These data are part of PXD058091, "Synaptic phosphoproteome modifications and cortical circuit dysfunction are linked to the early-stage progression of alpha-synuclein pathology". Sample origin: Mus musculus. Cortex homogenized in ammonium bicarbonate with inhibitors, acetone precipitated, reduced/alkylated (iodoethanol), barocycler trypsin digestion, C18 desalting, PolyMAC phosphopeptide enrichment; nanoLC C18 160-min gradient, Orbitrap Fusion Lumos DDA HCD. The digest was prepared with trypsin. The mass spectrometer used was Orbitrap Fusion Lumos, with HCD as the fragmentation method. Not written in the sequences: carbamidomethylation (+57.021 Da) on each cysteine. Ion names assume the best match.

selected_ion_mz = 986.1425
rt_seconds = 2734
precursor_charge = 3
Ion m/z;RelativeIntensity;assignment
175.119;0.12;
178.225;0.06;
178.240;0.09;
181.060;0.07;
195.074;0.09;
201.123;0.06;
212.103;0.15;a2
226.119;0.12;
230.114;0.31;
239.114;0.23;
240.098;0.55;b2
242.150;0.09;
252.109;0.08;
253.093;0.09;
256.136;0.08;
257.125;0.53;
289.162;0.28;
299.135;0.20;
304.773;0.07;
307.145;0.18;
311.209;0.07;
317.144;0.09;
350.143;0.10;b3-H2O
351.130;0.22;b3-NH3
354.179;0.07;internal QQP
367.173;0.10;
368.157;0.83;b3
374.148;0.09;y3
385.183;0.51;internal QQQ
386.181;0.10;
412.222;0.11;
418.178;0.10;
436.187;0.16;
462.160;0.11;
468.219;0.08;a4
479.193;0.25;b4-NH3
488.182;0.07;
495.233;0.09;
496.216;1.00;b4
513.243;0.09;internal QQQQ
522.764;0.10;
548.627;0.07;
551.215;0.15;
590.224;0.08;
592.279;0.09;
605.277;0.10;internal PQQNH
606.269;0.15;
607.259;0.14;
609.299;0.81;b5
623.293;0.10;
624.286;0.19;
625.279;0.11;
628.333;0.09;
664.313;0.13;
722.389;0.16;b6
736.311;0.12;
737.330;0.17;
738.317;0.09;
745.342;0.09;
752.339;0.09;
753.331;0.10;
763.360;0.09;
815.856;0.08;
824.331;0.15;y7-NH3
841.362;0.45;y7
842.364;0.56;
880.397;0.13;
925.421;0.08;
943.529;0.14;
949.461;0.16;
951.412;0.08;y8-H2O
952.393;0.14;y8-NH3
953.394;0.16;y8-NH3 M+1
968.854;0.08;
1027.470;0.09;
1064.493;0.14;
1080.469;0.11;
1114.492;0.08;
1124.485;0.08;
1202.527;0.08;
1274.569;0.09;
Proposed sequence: (pyro)-QQQQLLIQQQQQQQQQQPQQNHMS - 90%
Monoisotopic mass: 2955.4006 Da; Protein: Protein lin-7 homolog A (Lin7a, Q8JZS0); Protein positions: 210-233; Species: Mus musculus; Neutral mass: 2955.406 Da